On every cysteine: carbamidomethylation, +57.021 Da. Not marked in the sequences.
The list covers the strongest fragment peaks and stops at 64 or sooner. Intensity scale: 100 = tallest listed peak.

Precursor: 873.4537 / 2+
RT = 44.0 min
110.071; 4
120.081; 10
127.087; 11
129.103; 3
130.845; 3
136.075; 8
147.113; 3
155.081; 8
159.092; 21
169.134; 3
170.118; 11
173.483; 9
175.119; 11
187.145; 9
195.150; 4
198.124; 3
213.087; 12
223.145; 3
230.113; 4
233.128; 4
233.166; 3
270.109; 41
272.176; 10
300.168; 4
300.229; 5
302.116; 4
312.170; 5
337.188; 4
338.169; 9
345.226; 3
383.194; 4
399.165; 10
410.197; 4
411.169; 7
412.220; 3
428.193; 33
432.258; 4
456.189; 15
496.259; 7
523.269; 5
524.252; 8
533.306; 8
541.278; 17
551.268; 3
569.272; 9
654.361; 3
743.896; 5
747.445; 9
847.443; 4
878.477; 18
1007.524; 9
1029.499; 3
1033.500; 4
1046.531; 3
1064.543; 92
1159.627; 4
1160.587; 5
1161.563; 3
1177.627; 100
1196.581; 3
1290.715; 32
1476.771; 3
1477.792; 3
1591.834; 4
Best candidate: GPDWILGEMK(+86.04)TSGLR (0.90)
Mods: hydroxyisobutyrylation on K10 | Elemental formula: C77H124N20O24S | Calculated mass: 1744.8818 Da | Mass error: +6.3 ppm | Bonds covered: 12 of 14 | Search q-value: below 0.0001 | Protein's organism: Mus musculus | Observed mass: 1744.893 Da | Order taken from the database: G1-P2, G13-L14
Peaks accounted for:
  175.119 y1
  345.226 y3
  432.258 y4
  533.306 y5
  747.445 y6
  878.477 y7
  1007.524 y8
  1064.543 y9
  1177.627 y10
  1290.715 y11
  1591.834 y13
  155.081 b2
  270.109 b3
  456.189 b4
  569.272 b5
  1046.531 y9-H2O
  1159.627 y10-H2O
  551.268 b5-H2O
  1196.581 b10-NH3
  127.087 a2
  428.193 a4
  541.278 a5
  213.087 int PD
  302.116 int DW
  399.165 int PDW
  159.092 imm W

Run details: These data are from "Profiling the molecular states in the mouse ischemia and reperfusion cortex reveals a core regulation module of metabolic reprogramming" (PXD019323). The sample analysed here came from Mus musculus. Protein cleavage by trypsin. For these measurements the instrument was Q Exactive Plus and fragmentation was done by HCD.